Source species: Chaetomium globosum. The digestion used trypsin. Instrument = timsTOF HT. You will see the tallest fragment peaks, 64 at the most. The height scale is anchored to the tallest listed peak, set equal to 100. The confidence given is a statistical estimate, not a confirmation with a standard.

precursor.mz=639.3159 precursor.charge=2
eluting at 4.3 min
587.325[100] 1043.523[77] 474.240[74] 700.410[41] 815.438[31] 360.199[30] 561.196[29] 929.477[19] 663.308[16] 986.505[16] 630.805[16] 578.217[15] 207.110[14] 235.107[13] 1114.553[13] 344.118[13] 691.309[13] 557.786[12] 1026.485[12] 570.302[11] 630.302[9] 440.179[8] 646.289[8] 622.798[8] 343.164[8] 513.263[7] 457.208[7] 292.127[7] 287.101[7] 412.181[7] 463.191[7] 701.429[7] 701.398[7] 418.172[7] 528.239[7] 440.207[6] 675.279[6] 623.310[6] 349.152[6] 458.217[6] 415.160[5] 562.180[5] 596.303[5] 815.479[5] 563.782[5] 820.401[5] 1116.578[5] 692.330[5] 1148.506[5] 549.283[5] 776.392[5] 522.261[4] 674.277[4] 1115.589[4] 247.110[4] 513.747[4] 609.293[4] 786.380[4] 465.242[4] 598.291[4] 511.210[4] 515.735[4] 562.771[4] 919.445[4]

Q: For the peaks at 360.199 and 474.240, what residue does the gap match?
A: The residue mass of asparagine (N) is 114.043, which matches the gap of 114.041.

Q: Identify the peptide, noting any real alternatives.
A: YAGGNDIINGQR
Estimated confidence: very strong, 99%

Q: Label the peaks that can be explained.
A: y3 360.199, y4 474.240, y5 587.325, y6 700.410, y7 815.438, y8 929.477, y8^2+ 465.242, y9 986.505, y10 1043.523, y10^2+ 522.261, y11 1114.553, y11^2+ 557.786, b2 235.107, b3 292.127, b4 349.152, b5 463.191, b6 578.217, b7 691.309, y4-NH3 457.208, y5-NH3 570.302, y10-NH3 1026.485, y10-H2O^2+ 513.263, y10-NH3^2+ 513.747, b6-NH3 561.196, b7-NH3 674.277, b8-H2O 786.380, a2 207.110, a7 663.308, prec-H2O^2+ 630.302, prec-NH3^2+ 630.805, int. GGND 344.118

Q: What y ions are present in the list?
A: y3, y4, y5, y6, y7, y8, y9, y10 and y11.